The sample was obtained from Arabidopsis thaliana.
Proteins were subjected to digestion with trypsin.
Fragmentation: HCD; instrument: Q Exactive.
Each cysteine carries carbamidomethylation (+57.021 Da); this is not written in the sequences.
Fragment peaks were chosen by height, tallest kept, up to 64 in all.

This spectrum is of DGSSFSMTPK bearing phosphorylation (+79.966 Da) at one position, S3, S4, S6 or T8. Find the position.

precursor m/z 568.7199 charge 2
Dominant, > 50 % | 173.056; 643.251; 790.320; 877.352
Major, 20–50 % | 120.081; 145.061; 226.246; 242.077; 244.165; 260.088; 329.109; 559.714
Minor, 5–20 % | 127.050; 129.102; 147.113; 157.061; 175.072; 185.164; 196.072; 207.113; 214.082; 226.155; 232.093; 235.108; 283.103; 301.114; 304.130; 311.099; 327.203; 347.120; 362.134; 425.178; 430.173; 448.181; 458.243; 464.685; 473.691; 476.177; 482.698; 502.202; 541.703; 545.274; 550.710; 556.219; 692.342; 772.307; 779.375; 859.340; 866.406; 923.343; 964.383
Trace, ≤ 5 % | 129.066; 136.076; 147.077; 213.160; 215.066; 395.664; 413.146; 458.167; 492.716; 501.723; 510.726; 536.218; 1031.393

Localized to T8: DGSSFSMT[Phospho]PK. With the modification on T8 there is a fit to y3 at 425.178 and y4 at 556.219; with it on S6 there is not. There is a fit between y4 at 556.219, y5 at 643.251 and y6 at 790.320 and T8, and none between y4 at 556.219, y5 at 643.251 and y6 at 790.320 and S4. Judged by y5 at 643.251, y6 at 790.320 and y7 at 877.352, the fit is to T8 and not to S3.

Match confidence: near certain
Annotation: 147.113 -> y1, 244.165 -> y2, 425.178 -> y3, 556.219 -> y4, 643.251 -> y5, 790.320 -> y6, 395.664 -> y6++, 877.352 -> y7, 964.383 -> y8, 482.698 -> y8++, 173.056 -> b2, 260.088 -> b3, 347.120 -> b4, 129.102 -> y1-H2O, 226.155 -> y2-H2O, 327.203 -> y3-H3PO4, 458.243 -> y4-H3PO4, 545.274 -> y5-H3PO4, 692.342 -> y6-H3PO4, 772.307 -> y6-H2O, 779.375 -> y7-H3PO4, 859.340 -> y7-H2O, 430.173 -> y7-H2O++, 866.406 -> y8-H3PO4, 473.691 -> y8-H2O++, 502.202 -> y9-H2O++, 242.077 -> b3-H2O, 329.109 -> b4-H2O, 476.177 -> b5-H2O, 145.061 -> a2, 232.093 -> a3, 559.714 -> p-H2O++, 147.077 -> internal-SS-CO, 157.061 -> internal-SS-H2O, 175.072 -> internal-SS, 207.113 -> internal-SF-CO, 235.108 -> internal-SF, 120.081 -> imm(F)